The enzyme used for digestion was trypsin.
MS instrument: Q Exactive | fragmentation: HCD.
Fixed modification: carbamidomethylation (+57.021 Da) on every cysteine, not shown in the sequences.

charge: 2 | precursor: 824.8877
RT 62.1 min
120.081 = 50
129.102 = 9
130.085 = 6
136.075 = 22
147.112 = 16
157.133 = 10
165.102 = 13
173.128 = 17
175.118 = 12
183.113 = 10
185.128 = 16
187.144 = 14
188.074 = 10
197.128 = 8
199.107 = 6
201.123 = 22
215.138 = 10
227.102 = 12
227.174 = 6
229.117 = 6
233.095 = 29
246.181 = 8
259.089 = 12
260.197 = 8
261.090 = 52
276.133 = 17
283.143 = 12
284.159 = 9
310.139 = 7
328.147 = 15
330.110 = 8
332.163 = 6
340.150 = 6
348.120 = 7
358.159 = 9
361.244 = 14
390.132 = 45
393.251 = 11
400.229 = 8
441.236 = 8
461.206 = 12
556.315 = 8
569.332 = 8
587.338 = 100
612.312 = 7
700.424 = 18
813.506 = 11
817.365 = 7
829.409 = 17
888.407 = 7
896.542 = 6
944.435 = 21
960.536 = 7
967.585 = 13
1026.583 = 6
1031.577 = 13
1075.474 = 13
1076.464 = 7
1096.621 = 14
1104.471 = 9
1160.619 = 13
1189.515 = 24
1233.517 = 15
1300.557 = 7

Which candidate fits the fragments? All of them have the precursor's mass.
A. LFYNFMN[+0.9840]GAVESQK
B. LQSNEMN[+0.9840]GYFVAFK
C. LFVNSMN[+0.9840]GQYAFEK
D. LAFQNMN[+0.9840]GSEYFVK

Select D (LAFQNMN[+0.9840]GSEYFVK).

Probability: 99%
Fragment assignments:
120.081	F immonium
1189.515	y10
136.075	Y immonium
944.435	y8
829.409	y7
147.112	y1
185.128	b2
1075.474	y9
393.251	y3
157.133	a2
129.102	y1-H2O
556.315	y4
246.181	y2
1300.557	y11-NH3
130.085	y1-NH3